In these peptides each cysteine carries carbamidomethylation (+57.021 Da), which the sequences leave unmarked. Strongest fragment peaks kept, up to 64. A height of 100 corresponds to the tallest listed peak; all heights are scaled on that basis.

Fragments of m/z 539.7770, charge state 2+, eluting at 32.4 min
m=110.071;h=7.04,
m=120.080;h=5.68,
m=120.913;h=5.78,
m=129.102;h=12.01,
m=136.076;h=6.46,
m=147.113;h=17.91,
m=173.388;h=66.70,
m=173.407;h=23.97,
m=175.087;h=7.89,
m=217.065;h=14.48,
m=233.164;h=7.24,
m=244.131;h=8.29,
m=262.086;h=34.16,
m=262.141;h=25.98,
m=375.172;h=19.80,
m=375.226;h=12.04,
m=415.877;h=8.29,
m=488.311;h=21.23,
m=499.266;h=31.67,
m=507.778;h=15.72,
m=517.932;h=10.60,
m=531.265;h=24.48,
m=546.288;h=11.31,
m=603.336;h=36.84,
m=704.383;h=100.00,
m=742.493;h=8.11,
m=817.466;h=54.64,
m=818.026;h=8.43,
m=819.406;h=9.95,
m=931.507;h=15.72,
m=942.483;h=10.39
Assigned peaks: {"y1-H2O": 129.102, "y1": 147.113, "y2-H2O": 244.131, "b2": 262.086, "y2": 262.141, "b3": 375.172, "y3": 375.226, "y4": 488.311, "prec-CH4SO(2+)": 507.778, "prec-NH3(2+)": 531.265, "y5": 603.336, "y6": 704.383, "y7": 817.466, "y8": 931.507}
Proposed peptide: M[Oxidation]NLTDLLDK, firm, 99%
Precursor error: +1.7 ppm
Explained intensity: 62%
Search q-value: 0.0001
Measured neutral mass: 1077.539 Da
Residues the ladder does not order: none

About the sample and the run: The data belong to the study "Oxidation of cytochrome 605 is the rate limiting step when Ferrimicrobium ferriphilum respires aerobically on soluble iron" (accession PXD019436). In terms of species, the sample is from Ferrimicrobium acidiphilum DSM 19497. Cells lysed in 1% SDS with sonication, reduced with TCEP, alkylated with iodoacetamide, chloroform-methanol precipitated, trypsin digested, SepPak cleaned, basic reverse phase fractionated into 12 fractions; nano C18 LC on Orbitrap Fusion, DDA HCD. Recorded for this sample: run type: fraction series; strain: DSM 19497; material: cells; fraction: basic reverse phase fraction 11. The protease here was trypsin. Setup: Orbitrap Fusion, HCD.